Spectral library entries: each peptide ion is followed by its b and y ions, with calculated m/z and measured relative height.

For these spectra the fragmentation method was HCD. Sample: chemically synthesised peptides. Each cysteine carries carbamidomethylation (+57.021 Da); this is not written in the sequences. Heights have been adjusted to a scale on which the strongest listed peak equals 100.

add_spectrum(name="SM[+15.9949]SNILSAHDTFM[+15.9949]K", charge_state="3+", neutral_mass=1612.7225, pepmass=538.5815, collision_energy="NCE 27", peaks=[(147.113,4,"y1"),(235.075,24,"b2"),(294.148,3,"y2"),(322.107,3,"b3"),(397.679,7,"y6^2"),(433.197,4,"y7^2"),(436.150,2,"b4"),(476.713,14,"y8^2"),(533.255,27,"y9^2"),(542.264,5,"y4"),(549.234,3,"b5"),(589.797,10,"y10^2"),(646.819,12,"y11^2"),(657.291,7,"y5"),(690.335,100,"y12^2"),(763.853,4,"y13^2"),(794.350,6,"y6"),(865.387,4,"y7"),(952.419,14,"y8"),(1065.503,8,"y9")])

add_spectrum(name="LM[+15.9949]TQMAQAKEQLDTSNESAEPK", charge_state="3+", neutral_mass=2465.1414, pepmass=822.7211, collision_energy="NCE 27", peaks=[(147.113,4,"y1"),(244.166,36,"y2"),(261.127,42,"b2"),(362.174,9,"b3"),(373.208,5,"y3"),(444.245,2,"y4"),(490.233,9,"b4"),(531.277,7,"y5"),(595.780,2,"y11^2"),(621.273,7,"b5"),(638.805,9,"b11^2"),(660.320,5,"y6"),(692.311,4,"b6"),(695.347,4,"b12^2"),(724.331,2,"y13^2"),(752.860,5,"b13^2"),(774.363,9,"y7"),(788.378,13,"y14^2"),(803.384,4,"b14^2"),(820.369,5,"b7"),(823.897,16,"y15^2"),(861.395,16,"y8"),(887.926,11,"y16^2"),(891.406,4,"b8"),(923.445,35,"y17^2"),(962.443,18,"y9"),(968.443,2,"b17^2"),(988.965,40,"y18^2"),(1052.994,15,"y19^2"),(1077.469,33,"y10"),(1103.518,100,"y20^2"),(1148.544,2,"b10"),(1177.036,4,"y21^2"),(1190.554,16,"y11"),(1318.612,5,"y12"),(1447.655,9,"y13"),(1575.750,2,"y14")])

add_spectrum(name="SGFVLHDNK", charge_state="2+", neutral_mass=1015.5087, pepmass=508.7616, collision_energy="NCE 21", peaks=[(145.061,6,"b2"),(147.113,9,"y1"),(261.156,100,"y2"),(292.129,62,"b3"),(363.201,27,"y6^2"),(376.183,21,"y3"),(391.198,36,"b4"),(436.735,54,"y7^2"),(465.246,23,"y8^2"),(504.282,19,"b5"),(513.242,59,"y4"),(626.326,81,"y5"),(641.341,15,"b6"),(725.394,51,"y6"),(756.367,87,"b7"),(870.410,9,"b8"),(872.462,8,"y7"),(929.484,2,"y8")])

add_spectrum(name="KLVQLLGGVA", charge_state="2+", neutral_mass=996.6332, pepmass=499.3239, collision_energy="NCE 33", peaks=[(189.123,13,"y2"),(242.186,3,"b2"),(303.166,4,"y4"),(341.255,6,"b3"),(348.244,7,"b6^2"),(376.755,7,"b7^2"),(405.266,2,"b8^2"),(416.250,2,"y5"),(469.313,9,"b4"),(529.334,2,"y6"),(582.397,29,"b5"),(695.481,13,"b6"),(752.503,8,"b7"),(809.524,100,"b8"),(908.593,17,"b9")])

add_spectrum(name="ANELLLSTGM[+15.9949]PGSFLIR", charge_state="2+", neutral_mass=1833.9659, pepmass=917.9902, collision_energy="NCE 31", peaks=[(175.119,22,"y1"),(186.087,30,"b2"),(288.203,9,"y2"),(315.130,72,"b3"),(401.287,9,"y3"),(428.214,51,"b4"),(541.298,31,"b5"),(548.355,8,"y4"),(635.388,5,"y5"),(647.845,2,"y12^2"),(654.382,8,"b6"),(692.409,4,"y6"),(741.414,3,"b7"),(789.462,100,"y7"),(842.462,2,"b8"),(899.483,2,"b9"),(936.497,12,"y8"),(993.519,38,"y9"),(1094.566,34,"y10"),(1181.598,81,"y11"),(1294.682,48,"y12"),(1407.766,20,"y13"),(1520.850,3,"y14")])

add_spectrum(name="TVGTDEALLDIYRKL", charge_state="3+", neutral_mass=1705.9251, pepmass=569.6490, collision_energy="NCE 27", peaks=[(201.123,16,"b2"),(258.145,1,"b3"),(260.197,1,"y2"),(416.298,1,"y3"),(552.842,1,"y9^2"),(579.361,3,"y4"),(617.364,3,"y10^2"),(674.877,4,"y11^2"),(692.445,4,"y5"),(725.401,4,"y12^2"),(753.912,100,"y13^2"),(803.446,4,"y14^2"),(807.472,7,"y6"),(920.556,6,"y7"),(1033.641,3,"y8"),(1104.678,1,"y9")])

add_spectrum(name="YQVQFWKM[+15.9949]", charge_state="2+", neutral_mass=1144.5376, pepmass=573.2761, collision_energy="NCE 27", peaks=[(166.053,30,"y1"),(292.129,100,"b2"),(294.148,32,"y2"),(378.181,1,"y5^2"),(391.198,17,"b3"),(427.715,3,"y6^2"),(480.228,25,"y3"),(491.744,3,"y7^2"),(519.256,6,"b4"),(627.296,33,"y4"),(666.325,5,"b5"),(755.354,34,"y5"),(852.404,6,"b6"),(854.423,96,"y6"),(980.499,2,"b7"),(982.482,6,"y7")])

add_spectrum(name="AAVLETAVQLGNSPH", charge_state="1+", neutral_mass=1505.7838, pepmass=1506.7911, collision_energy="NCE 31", peaks=[(156.077,33,"y1"),(242.150,20,"b3"),(253.130,65,"y2"),(454.204,17,"y4"),(484.277,33,"b5"),(511.226,100,"y5"),(585.324,23,"b6"),(624.310,98,"y6"),(656.361,89,"b7"),(752.369,50,"y7"),(755.430,61,"b8"),(851.437,50,"y8"),(883.488,44,"b9"),(922.474,26,"y9"),(996.572,36,"b10"),(1023.522,44,"y10"),(1254.669,37,"b13")])